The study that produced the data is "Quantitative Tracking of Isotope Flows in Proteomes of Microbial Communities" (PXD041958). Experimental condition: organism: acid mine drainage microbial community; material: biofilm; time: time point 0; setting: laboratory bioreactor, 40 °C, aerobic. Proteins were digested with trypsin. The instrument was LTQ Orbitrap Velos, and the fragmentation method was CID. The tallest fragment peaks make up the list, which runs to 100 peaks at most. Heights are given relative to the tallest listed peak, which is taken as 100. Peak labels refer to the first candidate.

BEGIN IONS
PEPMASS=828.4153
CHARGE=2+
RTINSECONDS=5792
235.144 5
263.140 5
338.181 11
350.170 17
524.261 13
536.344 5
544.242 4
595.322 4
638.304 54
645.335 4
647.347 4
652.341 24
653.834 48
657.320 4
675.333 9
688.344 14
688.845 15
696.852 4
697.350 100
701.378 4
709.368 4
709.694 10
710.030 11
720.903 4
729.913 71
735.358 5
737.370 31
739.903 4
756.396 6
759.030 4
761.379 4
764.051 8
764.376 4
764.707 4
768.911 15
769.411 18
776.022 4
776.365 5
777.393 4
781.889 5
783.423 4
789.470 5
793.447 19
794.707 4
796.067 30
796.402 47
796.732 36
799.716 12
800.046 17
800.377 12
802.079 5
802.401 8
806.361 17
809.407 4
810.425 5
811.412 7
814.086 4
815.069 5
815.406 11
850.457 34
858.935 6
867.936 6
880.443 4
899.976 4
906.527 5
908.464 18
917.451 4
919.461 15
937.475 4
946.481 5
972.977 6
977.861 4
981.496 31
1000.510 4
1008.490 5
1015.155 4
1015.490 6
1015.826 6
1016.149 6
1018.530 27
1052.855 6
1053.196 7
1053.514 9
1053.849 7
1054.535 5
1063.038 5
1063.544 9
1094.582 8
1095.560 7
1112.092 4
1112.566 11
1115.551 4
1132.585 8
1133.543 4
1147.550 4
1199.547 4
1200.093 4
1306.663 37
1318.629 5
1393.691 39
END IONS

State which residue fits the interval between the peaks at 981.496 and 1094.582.
Measured gap 113.086 versus residue mass 113.084: a match to leucine or isoleucine (L/I).

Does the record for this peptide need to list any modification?
Modifications to report: none.

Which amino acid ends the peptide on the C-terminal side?
It is arginine (R).

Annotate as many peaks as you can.
ion	m/z
y2 +YR	338.181
y3 +W	524.261
y4 +N	638.304
y5 +V	737.370
y6 +L	850.457
y7 +M	981.496
y8 +L	1094.582
y10 +PD	1306.663
y10²⁺	653.834
y11 +S	1393.691
y11²⁺	697.350
b2 +YV	263.140
b3 +S	350.170
b6 +PDL	675.333
b8 +ML	919.461
b9 +V	1018.530
y11-H2O²⁺	688.344
y11-NH3²⁺	688.845
b5-H2O	544.242
b6-H2O	657.320
b9-H2O	1000.510
b10-NH3	1115.551
a2	235.144

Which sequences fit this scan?
YVSPDLMLVNWYR (firm, 99%)

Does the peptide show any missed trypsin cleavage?
Zero missed sites.